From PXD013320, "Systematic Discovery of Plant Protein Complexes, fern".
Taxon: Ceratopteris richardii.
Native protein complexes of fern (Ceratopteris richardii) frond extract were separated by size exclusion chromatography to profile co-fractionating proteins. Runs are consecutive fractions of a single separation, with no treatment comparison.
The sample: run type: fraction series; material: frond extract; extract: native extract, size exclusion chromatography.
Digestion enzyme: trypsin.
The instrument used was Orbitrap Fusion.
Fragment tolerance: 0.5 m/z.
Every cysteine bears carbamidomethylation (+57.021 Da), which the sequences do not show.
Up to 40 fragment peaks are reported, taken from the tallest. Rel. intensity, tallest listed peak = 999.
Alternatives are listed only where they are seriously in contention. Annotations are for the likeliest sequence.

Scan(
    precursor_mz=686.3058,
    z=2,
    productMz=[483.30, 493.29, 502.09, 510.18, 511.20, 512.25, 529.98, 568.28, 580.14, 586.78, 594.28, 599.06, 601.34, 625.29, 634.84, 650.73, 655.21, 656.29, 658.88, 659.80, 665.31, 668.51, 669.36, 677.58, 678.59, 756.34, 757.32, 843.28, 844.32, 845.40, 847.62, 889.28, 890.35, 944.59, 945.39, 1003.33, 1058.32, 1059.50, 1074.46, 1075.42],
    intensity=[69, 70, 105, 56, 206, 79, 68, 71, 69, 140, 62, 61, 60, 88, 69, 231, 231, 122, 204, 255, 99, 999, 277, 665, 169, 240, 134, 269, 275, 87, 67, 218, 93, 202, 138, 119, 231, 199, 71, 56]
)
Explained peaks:
m/z 568.28: y4
m/z 655.21: y5
m/z 756.34: y6
m/z 843.28: y7
m/z 944.59: y8
m/z 1058.32: y9
m/z 529.98: y9^2
m/z 511.20: b5-18
m/z 677.58: precursor-18^2
m/z 656.29: y5+i
m/z 757.32: y6+i
m/z 945.39: y8+i
Candidates: {"EAINTSTSDYDR": "99%"}
Mods: none
Formula: C55H86N16O25
Calculated mass: 1370.5950 Da
Cleavages seen: 6 of 11
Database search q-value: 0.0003
From protein: Uncharacterized protein (KP509_25G075100, A0A8T2RSJ1)
Taxon: Ceratopteris richardii
Neutral mass: 1370.597 Da